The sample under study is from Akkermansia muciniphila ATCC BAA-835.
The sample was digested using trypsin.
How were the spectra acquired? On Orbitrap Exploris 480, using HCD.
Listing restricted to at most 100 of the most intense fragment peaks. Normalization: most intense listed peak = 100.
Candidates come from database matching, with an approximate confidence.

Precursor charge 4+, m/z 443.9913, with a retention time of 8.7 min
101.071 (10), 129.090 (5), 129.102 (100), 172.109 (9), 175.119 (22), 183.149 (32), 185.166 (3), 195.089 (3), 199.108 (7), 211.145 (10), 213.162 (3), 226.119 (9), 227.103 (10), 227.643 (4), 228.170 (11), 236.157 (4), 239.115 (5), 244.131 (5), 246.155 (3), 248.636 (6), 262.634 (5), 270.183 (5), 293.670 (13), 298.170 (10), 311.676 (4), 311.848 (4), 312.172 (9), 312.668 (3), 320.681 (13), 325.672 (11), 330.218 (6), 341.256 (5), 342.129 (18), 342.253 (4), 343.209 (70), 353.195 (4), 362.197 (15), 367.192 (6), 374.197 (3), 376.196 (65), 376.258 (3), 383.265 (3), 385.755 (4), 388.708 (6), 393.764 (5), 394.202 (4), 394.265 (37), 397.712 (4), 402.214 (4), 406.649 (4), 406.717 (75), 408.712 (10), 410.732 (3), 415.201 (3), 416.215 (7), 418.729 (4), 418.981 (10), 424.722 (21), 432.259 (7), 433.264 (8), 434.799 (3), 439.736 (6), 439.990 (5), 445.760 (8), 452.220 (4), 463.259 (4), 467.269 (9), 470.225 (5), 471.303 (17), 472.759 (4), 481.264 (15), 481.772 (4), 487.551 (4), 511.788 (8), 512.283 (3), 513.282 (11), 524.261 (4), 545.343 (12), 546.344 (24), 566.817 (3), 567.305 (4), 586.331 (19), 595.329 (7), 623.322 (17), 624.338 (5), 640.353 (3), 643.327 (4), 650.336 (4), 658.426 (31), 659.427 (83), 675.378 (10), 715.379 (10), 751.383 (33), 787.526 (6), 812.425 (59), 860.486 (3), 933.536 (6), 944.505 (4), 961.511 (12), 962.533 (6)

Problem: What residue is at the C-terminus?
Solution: Residue: arginine (R).

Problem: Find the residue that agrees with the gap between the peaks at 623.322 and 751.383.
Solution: The difference is 128.061, which corresponds to glutamine (Q), residue mass 128.059.

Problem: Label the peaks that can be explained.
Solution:
| m/z | ion |
|---|---|
| 175.12 | y1 +R |
| 246.16 | y2 +A |
| 343.21 | y3 +P |
| 172.11 | y3^2 |
| 471.30 | y4 +K |
| 236.16 | y4^2 |
| 586.33 | y5 +D |
| 293.67 | y5^2 |
| 715.38 | y6 +E |
| 812.43 | y7 +P |
| 406.72 | y7^2 |
| 463.26 | y8^2 +I |
| 511.79 | y9^2 +P |
| 512.28 | y13^3 |
| 418.73 | y14^4 +H |
| 239.12 | b2 +TH |
| 524.26 | b4 +RE |
| 262.63 | b4^2 |
| 623.32 | b5 +V |
| 312.17 | b5^2 |
| 751.38 | b6 +Q |
| 376.20 | b6^2 |
| 424.72 | b7^2 +P |
| 961.51 | b8 +I |
| 481.26 | b8^2 |
| 227.64 | y4-17^2 |
| 397.71 | y7-18^2 |
| 566.82 | y10-18^2 |
| 567.31 | y10-17^2 |
| 367.19 | b6-18^2 |
| 416.22 | b7-17^2 |
| 944.51 | b8-17 |
| 472.76 | b8-17^2 |
| 595.33 | a5 |
| 439.74 | p-17^4 |
| 183.15 | internal PI-28 |
| 199.11 | internal PE-28 |
| 211.15 | internal PI |
| 226.12 | internal QP |
| 227.10 | internal PE |
| 244.13 | internal DK |
| 342.13 | internal PED |
| 470.23 | internal PEDK |
| 513.28 | internal REVQ |
| 101.07 | imm. Q |
| 439.99 | p-17^4 iso1 |

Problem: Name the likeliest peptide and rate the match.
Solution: {"THREVQPIPEDKPAR": "secure, 99%"}
Probably mixed in: VKLLKER, charge 2, m/z 443.30; its peaks: b2 228.17, b3 341.26, y3 432.26, y4 545.34, y5 658.43